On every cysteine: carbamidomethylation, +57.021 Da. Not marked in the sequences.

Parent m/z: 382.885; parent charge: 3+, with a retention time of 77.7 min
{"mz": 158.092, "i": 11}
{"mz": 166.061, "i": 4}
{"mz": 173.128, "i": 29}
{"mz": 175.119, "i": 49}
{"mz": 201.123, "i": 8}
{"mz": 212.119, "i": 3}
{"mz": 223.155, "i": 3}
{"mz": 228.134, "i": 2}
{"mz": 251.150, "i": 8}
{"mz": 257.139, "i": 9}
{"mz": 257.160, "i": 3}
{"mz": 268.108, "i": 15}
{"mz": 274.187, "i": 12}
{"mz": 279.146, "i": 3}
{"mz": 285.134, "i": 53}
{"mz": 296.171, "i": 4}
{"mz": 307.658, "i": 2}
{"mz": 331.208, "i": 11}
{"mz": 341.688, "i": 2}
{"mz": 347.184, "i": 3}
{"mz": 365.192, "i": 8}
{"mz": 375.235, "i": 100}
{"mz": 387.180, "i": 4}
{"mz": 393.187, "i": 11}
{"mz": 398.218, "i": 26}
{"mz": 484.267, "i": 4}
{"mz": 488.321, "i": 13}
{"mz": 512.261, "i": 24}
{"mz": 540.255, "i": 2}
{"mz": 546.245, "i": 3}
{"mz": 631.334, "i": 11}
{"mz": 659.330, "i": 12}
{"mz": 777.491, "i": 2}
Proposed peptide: FHINFITVR (99%)
Elemental formula: C55H83N15O12 | Intensity explained: 85% | Cleavages seen: 7 of 8 | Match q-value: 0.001 | Neutral mass: 1145.633 Da | Cleavage: one end was not made by the enzyme | Stretches of unproven order: F1-H2
Peak identities:
y1-NH3	158.092
internal TV-CO	173.128
y1	175.119
internal TV	201.123
internal HI-CO	223.155
internal IN	228.134
internal HI	251.150
a2	257.139
y2-NH3	257.160
y2	274.187
b2	285.134
internal HIN	365.192
y3	375.235
b3	398.218
a4	484.267
y4	488.321
b4	512.261
a5	631.334
b5	659.330

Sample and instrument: Sample: Cajanus cajan. Leaf proteomes of pod borer susceptible Cajanus cajan and resistant wild relative Cajanus platycarpus are compared after Helicoverpa armigera herbivory. The design likely includes control and herbivore-fed leaves at time points such as 96 h. Sample conditions: material: leaf. Cleaved with trypsin. Recorded on Q Exactive HF.